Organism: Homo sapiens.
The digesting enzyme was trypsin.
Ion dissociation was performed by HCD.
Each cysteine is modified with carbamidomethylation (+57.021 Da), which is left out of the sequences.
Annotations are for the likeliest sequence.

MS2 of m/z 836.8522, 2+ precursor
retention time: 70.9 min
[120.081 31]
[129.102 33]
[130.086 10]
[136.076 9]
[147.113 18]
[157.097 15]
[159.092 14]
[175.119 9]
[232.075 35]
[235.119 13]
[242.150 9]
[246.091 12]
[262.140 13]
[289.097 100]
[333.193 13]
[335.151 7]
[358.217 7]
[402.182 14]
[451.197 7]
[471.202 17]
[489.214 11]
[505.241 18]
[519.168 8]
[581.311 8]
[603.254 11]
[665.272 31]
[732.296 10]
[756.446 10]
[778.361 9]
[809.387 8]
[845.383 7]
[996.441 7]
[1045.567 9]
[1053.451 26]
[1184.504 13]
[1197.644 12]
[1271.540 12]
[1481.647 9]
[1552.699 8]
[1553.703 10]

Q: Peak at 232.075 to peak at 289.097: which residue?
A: They sit 57.022 apart, and that matches glycine (G) (residue mass 57.021).

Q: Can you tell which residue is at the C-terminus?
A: Lysine, symbol K.

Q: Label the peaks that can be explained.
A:
ion	m/z
y(1)	147.113
y(2)	262.140
y(4)	505.241
y(5)	665.272
y(6)	778.361
y(9)	1053.451
b(2)	232.075
b(3)	289.097
b(4)	402.182
b(5)	489.214
y(1)-H2O	129.102
y(1)-NH3	130.086
b(5)-H2O	471.202
int(CGWD)	519.168
imm. W	159.092

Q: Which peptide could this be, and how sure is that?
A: (carb)-GMGLSMGSMICGWDK, probability 99%

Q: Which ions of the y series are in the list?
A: y1, y2, y4, y5, y6 and y9.

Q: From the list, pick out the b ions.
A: b2, b3, b4 and b5.

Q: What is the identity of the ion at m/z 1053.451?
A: Peak at m/z 1053.451, assigned y(9): the last 9 residues (GSMICGWDK), charge 1+.